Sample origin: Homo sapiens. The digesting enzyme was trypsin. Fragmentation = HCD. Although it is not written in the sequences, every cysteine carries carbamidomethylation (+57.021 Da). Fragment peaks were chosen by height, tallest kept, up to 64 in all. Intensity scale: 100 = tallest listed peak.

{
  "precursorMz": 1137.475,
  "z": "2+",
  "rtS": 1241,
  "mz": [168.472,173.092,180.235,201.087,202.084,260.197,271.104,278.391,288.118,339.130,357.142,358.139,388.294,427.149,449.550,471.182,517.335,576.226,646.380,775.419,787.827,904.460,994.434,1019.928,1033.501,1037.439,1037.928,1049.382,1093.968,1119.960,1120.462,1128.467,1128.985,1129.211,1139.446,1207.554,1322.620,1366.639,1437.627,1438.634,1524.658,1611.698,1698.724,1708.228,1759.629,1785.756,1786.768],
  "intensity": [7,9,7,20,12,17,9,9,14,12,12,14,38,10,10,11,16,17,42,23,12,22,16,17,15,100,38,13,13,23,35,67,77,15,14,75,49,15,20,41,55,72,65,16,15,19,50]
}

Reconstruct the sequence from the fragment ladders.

For the precursor at m/z 1137.475 in charge state 2+, the neutral mass is 2272.935 Da.

y ladder, starting at 19.018 for water plus a proton, read from the C-terminus:
y2 260.197: +241.179 = a gap, perhaps K + L/I
y3 388.294: +128.097 = K
y4 517.335: +129.041 = E
y5 646.380: +129.045 = E
y6 775.419: +129.039 = E
y7 904.460: +129.041 = E
y8 1033.501: +129.041 = E
y10 1207.554: +174.053 = a mass that would fit S + S
y12 1437.627: +230.073 = a gap, perhaps D + D, or E + T
y13 1524.658: +87.031 = S
y14 1611.698: +87.040 = S
y15 1698.724: +87.026 = S
y16 1785.756: +87.032 = S
Difference between MH+ and the last y ion: 488.19 = an unassigned stretch

b ladder (N-terminus first), start = proton (1.007):
b2 201.087: +200.080 = a gap, perhaps A + E
b3 288.118: +87.031 = S
b 576.226: +288.108 = a gap, perhaps C(+57.02) + K, or C(+57.02) + Q

Given the precursor mass, the b ion at 288.118 and the y ion at 1785.756 break bonds that are 201.08 apart: a gap, perhaps N + S

Together the steps give [200.080]S[201.08]SSSS[230.073][174.053]EEEEEK[241.179], with each open stretch written as its mass.

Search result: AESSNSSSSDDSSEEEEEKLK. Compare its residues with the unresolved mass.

200.080 = AE (calculated 200.080)
201.08 = SN (calculated 201.075)
230.073 = DD (calculated 230.054)
174.053 = SS (calculated 174.064)
241.179 = LK (calculated 241.179)
Total: 2272.930 Da calculated, 2272.935 Da from the precursor.

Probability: 99%
Ion assignments:
* 1037.439 = y19^2
* 1207.554 = y10
* 1611.698 = y14
* 1128.467 = precursor-H2O^2
* 1698.724 = y15
* 1524.658 = y13
* 1322.620 = y11
* 646.380 = y5
* 388.294 = y3
* 775.419 = y6
* 904.460 = y7
* 1437.627 = y12
* 201.087 = b2
* 1785.756 = y16
* 260.197 = y2
* 576.226 = b6
* 517.335 = y4
* 1033.501 = y8
* 288.118 = b3
* 1049.382 = b11-H2O
* 357.142 = b4-H2O
* 202.084 = int SN
* 471.182 = b5-H2O
* 173.092 = a2